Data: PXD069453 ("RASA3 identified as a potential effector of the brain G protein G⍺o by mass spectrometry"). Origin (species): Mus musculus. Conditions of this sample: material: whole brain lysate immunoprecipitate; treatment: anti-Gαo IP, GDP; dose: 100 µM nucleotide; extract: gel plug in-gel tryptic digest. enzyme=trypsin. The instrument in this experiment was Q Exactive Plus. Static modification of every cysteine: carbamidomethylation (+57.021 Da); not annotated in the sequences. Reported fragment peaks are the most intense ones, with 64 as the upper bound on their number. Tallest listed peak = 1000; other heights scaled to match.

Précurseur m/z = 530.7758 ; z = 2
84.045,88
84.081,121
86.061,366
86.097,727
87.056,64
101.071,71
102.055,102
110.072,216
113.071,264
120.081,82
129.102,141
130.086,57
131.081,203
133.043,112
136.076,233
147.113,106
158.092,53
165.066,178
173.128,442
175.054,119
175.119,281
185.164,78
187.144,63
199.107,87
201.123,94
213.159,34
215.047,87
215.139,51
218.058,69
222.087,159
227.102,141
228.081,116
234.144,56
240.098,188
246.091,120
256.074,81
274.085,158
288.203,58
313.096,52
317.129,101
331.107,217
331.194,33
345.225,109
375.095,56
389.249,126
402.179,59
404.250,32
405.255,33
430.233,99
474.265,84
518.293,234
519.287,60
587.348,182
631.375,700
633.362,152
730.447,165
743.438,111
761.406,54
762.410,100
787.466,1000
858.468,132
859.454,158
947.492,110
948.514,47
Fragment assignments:
y(1) +R 175.119
y(2) +I 288.203
y(3) +T 389.249
y(4) +E 518.293
y(5) +L 631.375
y(6) +V 730.447
y(7) +G 787.466
y(8) +C 947.492
b(2) +(+42.01)-AC 274.085
b(3) +G 331.107
y(1)-NH3 158.092
b(2)-H2O 256.074
b(3)-H2O 313.096
a(1) 86.061
a(2) 246.091
internal VL-CO 185.164
internal TI-CO 187.144
internal VL 213.159
internal TI 215.139
internal CG 218.058
internal CGV 317.129
imm(E-H2O) 84.045
imm(L/I) 86.097
imm(E) 102.055
imm(C(cam)) 133.043
First choice: (+42.01)-ACGVLETIR - 0.85; something unlisted - 0.15
Modified residues: acetylation on the N-terminus | Chemical formula: C44H77N13O15S | Calculated monoisotopic mass: 1059.5383 Da | Mass error: -1.2 ppm | Intensity explained: 52% | Cleavages seen: 8 of 8 | Observed mass: 1059.537 Da